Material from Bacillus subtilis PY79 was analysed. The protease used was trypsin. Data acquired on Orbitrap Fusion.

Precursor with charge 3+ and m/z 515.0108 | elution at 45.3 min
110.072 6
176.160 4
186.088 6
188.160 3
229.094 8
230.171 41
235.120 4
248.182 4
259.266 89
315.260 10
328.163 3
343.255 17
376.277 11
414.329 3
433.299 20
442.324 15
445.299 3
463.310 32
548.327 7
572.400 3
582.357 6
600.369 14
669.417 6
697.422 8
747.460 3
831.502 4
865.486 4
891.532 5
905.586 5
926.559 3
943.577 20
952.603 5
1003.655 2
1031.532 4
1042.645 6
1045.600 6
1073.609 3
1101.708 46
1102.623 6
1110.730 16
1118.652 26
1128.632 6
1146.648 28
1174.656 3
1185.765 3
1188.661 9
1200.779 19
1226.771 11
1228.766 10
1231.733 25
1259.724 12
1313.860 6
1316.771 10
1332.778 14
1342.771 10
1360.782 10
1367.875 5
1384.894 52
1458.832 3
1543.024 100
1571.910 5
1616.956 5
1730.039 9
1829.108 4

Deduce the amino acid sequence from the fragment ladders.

A neutral mass of 1542.011 Da follows from the precursor at m/z 515.0108 with charge 3+.

Take water plus a proton (19.018) as the start and read the y series from the C-terminus:
y1 376.277: +357.259 = K(+229.16)
y2 433.299: +57.022 = G
y3 548.327: +115.028 = D
y4 905.586: +357.259 = K(+229.16)
y6 1101.708: +196.122 = a mass that would fit P + V
y7 1200.779: +99.071 = V
Subtract the last y ion from the whole peptide (MH+): 342.24 = L/I with the terminal +229.16

b ladder from the N-terminus, baseline proton = 1.007:
b1 343.255: +342.248 = L/I with the terminal +229.16
b2 442.324: +99.069 = V
b? 1110.730: +668.406 = an unresolved gap
Whole peptide (MH+, less water) minus the last b ion: 414.28 = a mass that would fit G + K(+229.16)

So far the sequence reads [+229.1629]-LV[196.122]K[+229.1629]DGK[+229.1629], with masses in place of the unread parts. Leu and Ile weigh the same, so both are written L.

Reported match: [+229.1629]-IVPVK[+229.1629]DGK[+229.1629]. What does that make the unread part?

196.122 Da is PV, whose residues add up to 196.121.
Peptide mass: 1542.011 Da (calculated).

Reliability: 99%
Peak annotations: 376.277 (y1), 433.299 (y2), 548.327 (y3), 905.586 (y4), 1101.708 (y6), 1200.779 (y7), 343.255 (b1), 442.324 (b2), 1110.730 (b6), 315.260 (a1), 414.329 (a2), 1543.024 (p), 230.171 (whole tag)